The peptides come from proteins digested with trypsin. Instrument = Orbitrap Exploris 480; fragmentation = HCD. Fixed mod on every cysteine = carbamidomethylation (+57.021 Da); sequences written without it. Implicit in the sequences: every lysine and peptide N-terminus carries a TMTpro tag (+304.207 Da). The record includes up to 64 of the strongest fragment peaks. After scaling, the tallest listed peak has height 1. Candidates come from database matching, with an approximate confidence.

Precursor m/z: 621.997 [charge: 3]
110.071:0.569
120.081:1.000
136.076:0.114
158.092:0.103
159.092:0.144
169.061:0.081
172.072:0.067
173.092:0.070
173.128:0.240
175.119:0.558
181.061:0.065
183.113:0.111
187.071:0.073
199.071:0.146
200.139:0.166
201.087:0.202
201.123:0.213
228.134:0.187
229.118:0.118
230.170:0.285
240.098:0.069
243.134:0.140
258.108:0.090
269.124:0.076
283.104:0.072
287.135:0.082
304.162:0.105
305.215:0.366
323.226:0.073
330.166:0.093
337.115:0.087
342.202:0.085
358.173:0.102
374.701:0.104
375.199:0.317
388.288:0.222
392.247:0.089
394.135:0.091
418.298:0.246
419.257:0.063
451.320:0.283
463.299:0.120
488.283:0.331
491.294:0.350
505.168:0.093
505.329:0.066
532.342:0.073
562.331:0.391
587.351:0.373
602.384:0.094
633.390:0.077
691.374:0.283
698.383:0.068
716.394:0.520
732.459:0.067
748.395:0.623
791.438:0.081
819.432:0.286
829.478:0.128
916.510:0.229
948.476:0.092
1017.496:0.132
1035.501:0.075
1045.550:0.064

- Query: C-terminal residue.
  That is arginine (R).

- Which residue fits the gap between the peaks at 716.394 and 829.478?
  A residue mass of 113.084, that of leucine or isoleucine (L/I), matches the observed gap of 113.084.

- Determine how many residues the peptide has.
  Length: 14 residues.

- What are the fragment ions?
  175.119 y1
304.162 y2
375.199 y3
488.283 y4
587.351 y5
716.394 y6
829.478 y7
916.510 y8
1045.550 y9
491.294 b1
562.331 b2
691.374 b3
748.395 b4
819.432 b5
948.476 b6
1035.501 b7
158.092 y1-NH3
287.135 y2-NH3
358.173 y3-NH3
698.383 y6-H2O
1017.496 b7-H2O
463.299 a1
791.438 a5
169.061 int. EG-H2O
173.092 int. AE-CO
173.128 int. SL-CO
183.113 int. SL-H2O
187.071 int. EG
201.087 int. AE
201.123 int. SL
229.118 int. EV
240.098 int. AEG-H2O
243.134 int. LE
258.108 int. AEG
330.166 int. ESL
342.202 int. LEV
159.092 imm. W
305.215 whole tag

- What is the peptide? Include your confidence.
  WAEGAESLEVLAER
Reliability: 0.99

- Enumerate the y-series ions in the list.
  y1, y2, y3, y4, y5, y6, y7, y8 and y9.

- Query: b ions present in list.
  b1, b2, b3, b4, b5, b6 and b7.

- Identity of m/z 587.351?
  m/z 587.351 is y5: the last 5 residues (VLAER), charge 1+.